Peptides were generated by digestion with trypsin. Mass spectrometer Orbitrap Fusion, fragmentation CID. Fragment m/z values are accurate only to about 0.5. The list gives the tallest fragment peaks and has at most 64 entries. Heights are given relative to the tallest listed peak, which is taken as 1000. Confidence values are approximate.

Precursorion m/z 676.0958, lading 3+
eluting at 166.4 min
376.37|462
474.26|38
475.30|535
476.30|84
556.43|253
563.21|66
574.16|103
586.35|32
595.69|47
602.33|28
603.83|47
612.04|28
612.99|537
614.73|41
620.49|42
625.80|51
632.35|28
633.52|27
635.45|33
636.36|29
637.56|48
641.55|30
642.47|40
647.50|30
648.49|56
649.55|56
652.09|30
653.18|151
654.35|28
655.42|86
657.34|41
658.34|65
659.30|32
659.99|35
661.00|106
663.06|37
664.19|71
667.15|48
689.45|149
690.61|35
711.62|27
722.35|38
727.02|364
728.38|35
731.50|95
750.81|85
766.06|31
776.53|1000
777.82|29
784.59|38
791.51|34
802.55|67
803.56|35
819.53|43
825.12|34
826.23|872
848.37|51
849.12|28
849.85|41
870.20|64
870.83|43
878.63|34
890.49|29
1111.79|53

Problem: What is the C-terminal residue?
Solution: Lysine, i.e. K.

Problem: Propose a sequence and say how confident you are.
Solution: (tmt)-GLYPAPLK(ac)IIDVVK(tmt)
Match confidence: high, 99%
Could also be: none

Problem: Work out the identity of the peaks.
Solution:
y1 376.37
y2 475.30
y2 isotope 476.30
b8 2+ or y3-H2O 556.43
b3 563.21
y3 574.16
b9 2+ 612.99
y9 2+ 648.49
y4 689.45
y4 isotope 690.61
b11 2+ 727.02
b5 731.50
b12 2+ 776.53
y5 802.55
y5 isotope 803.56
b13 2+ 826.23
b8 1111.79

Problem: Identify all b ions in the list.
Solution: b3, b5, b8, b9, b11, b12 and b13.

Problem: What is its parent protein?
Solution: Trifunctional enzyme subunit alpha, mitochondrial (HADHA, P40939), residues 296 to 309.